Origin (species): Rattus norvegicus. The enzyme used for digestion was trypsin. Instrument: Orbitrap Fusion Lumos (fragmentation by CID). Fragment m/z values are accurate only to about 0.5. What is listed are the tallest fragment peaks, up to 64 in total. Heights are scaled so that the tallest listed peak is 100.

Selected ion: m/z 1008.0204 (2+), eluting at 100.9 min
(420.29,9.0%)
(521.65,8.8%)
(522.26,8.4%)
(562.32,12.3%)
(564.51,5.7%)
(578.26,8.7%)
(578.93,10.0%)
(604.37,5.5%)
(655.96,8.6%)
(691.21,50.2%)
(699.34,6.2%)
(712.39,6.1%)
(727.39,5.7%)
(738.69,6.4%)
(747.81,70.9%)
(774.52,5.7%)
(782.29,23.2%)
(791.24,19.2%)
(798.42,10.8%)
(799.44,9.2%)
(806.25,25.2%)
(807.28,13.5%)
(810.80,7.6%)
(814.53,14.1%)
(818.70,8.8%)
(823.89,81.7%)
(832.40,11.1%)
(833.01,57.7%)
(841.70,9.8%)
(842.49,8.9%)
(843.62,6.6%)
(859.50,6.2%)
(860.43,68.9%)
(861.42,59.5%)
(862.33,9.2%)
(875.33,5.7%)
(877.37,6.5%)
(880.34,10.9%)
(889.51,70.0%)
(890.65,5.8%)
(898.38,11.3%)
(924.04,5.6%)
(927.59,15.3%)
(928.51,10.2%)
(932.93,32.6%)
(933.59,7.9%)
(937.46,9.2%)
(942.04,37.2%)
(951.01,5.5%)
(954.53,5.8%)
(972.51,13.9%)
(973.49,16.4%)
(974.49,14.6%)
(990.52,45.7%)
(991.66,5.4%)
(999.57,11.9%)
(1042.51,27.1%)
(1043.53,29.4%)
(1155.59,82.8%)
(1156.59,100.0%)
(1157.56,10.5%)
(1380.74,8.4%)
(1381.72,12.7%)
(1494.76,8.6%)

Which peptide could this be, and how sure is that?
[TMTpro]-AADHVEDLPGALSTLSD
Match probability: 0.99

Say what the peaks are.
b(8) (1155.59), y(9) (860.43), b(7) (1042.51), y(10) (973.49), b(6) (927.59), b(3) (562.32), b(5) (798.42), b(6) isotope (928.51), b(8)++ (578.26), y(5) (522.26), b(11) (1380.74), b(4) (699.34), y(14)++ (727.39)

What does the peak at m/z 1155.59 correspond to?
You are looking at b(8) at m/z 1155.59, which corresponds to the first 8 residues (AADHVEDL), charge 1+.

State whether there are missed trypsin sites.
None.

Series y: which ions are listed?
y5, y9, y10 and y14.

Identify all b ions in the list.
b3, b4, b5, b6, b7, b8 and b11.